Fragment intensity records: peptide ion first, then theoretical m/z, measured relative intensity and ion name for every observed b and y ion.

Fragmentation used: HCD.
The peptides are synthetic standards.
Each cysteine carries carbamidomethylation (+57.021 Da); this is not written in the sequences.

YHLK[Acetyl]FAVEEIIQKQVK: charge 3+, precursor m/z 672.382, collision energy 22
147.113 6 y1
301.130 36 b2
372.242 1 y6++
374.240 2 y3
401.716 2 b6++
414.214 7 b3
428.784 6 y7++
451.250 3 b7++
493.306 7 y8++
502.335 2 y4
515.771 2 b8++
557.827 4 y9++
580.293 8 b9++
584.319 4 b4
630.393 7 y5
636.835 5 b10++
642.880 1 y11++
716.414 9 y12++
731.388 1 b5
743.477 12 y6
801.467 23 y13++
802.425 6 b6
856.561 2 y7
858.009 100 y14++
885.483 6 b14++
901.493 3 b7
926.538 2 y15++
935.017 12 b15++
985.604 2 y8
1159.578 8 b9
1272.662 2 b10

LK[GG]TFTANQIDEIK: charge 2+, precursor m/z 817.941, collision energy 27
147.113 6 y1
260.197 8 y2
356.229 34 b2
389.239 4 y3
457.277 17 b3
504.266 12 y4
509.769 1 b8++
604.345 6 b4
617.350 6 y5
688.346 2 b11++
705.393 5 b5
745.409 4 y6
761.399 23 y12++
776.430 6 b6
859.452 16 y7
890.473 2 b7
930.489 20 y8
1018.532 3 b8
1031.537 28 y9
1131.616 4 b9
1178.605 35 y10
1246.643 3 b10
1279.653 100 y11
1375.685 4 b11
1488.769 2 b12

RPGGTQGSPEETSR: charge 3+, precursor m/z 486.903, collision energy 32
175.119 3 y1
254.161 3 b2
262.151 3 y2
299.159 5 b6++
327.670 14 b7++
359.672 74 y6++
363.199 12 y3
368.204 5 b4
371.186 12 b8++
403.188 3 y7++
469.252 12 b5
492.241 32 y4
597.310 11 b6
603.273 6 y12++
621.284 34 y5
654.332 33 b7
718.337 100 y6
741.364 32 b8
805.369 4 y7
862.390 10 y8

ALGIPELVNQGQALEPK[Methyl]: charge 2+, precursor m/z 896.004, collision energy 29
185.128 8 b2
242.150 38 b3
258.181 19 y2
355.234 11 b4
387.224 2 y3
571.345 2 y5
718.891 80 y13++
756.425 11 y7
775.433 3 y14++
884.484 7 y8
998.527 24 y9
1097.595 16 y10
1210.679 9 y11
1339.722 2 y12
1436.774 100 y13

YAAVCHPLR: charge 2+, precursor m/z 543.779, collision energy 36
175.119 48 y1
235.108 89 b2
306.145 39 b3
341.676 18 y5++
385.256 56 y3
426.729 22 y7++
462.248 28 y8++
522.315 51 y4
682.345 84 y5
781.414 49 y6
852.451 100 y7
923.488 49 y8

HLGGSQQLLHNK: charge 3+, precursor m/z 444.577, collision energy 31
147.113 13 y1
199.611 2 y3++
251.150 100 b2
256.153 6 y4++
261.156 63 y2
290.646 14 b6++
308.172 9 b3
312.695 3 y5++
354.675 7 b7++
365.193 40 b4
398.215 78 y3
452.225 50 b5
511.299 67 y4
512.780 2 y9++
541.291 8 y10++
580.284 48 b6
624.383 51 y5
708.342 41 b7
752.441 14 y6
821.426 12 b8
934.510 7 b9

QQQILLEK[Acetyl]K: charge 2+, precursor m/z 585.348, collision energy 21
147.113 10 y1
257.124 20 b2
317.218 26 y2
385.183 6 b3
446.261 48 y3
457.289 15 y7++
498.267 7 b4
559.345 73 y4
611.351 3 b5
672.429 100 y5
724.435 6 b6
785.513 30 y6
853.478 2 b7
913.572 36 y7
1023.583 2 b8

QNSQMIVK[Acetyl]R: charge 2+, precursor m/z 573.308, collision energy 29
175.119 29 y1
243.109 19 b2
330.141 18 b3
345.224 42 y2
408.742 1 y6++
444.293 93 y3
458.199 2 b4
557.377 92 y4
688.417 100 y5
816.476 32 y6
903.508 82 y7
1017.551 13 y8

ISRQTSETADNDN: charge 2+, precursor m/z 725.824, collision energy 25
133.061 16 y1
201.123 4 b2
248.088 30 y2
357.224 8 b3
362.131 26 y3
452.230 5 b8++
477.158 29 y4
485.283 12 b4
487.749 5 b9++
545.262 24 b10++
548.195 23 y5
586.331 31 b5
602.284 20 b11++
625.766 1 y11++
649.242 26 y6
659.797 100 b12++
669.282 4 y12++
673.363 20 b6
778.285 6 y7
802.405 62 b7
865.317 7 y8
903.453 49 b8
966.365 3 y9
974.490 68 b9
1089.517 40 b10
1094.423 2 y10
1203.560 21 b11
1250.524 2 y11
1318.587 9 b12
1337.556 2 y12

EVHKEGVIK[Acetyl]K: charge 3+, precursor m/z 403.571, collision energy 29
147.113 23 y1
215.655 12 y3++
229.118 3 b2
265.189 2 y4++
317.218 100 y2
366.177 4 b3
390.206 1 b7++
422.269 27 y7++
430.302 87 y3
490.798 70 y8++
494.272 1 b4
529.371 8 y4
531.801 2 b9++
540.332 4 y9++
586.392 19 y5
623.315 1 b5
680.336 1 b6
715.435 19 y6
779.405 3 b7
843.530 11 y7

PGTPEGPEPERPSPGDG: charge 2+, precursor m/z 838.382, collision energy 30
155.081 23 b2
256.129 33 b3
345.140 22 y4
482.225 12 b5
529.225 7 y6
539.246 5 b6
569.262 4 y11++
597.773 8 y12++
666.315 4 b13++
685.326 7 y7
710.821 100 y14++
743.352 4 b15++
761.344 18 y15++
765.341 7 b8
800.866 15 b16++
911.422 38 y9
1040.464 2 y10
1137.517 29 y11
1147.538 6 b11
1194.539 40 y12
1323.581 9 y13
1331.623 4 b13
1420.634 31 y14
1578.703 3 y16

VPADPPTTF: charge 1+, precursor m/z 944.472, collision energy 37
166.086 4 y1
197.128 7 b2
267.134 21 y2
268.166 4 b3
368.182 4 y3
383.193 14 b4
465.234 30 y4
480.245 2 b5
562.287 100 y5
845.404 2 y8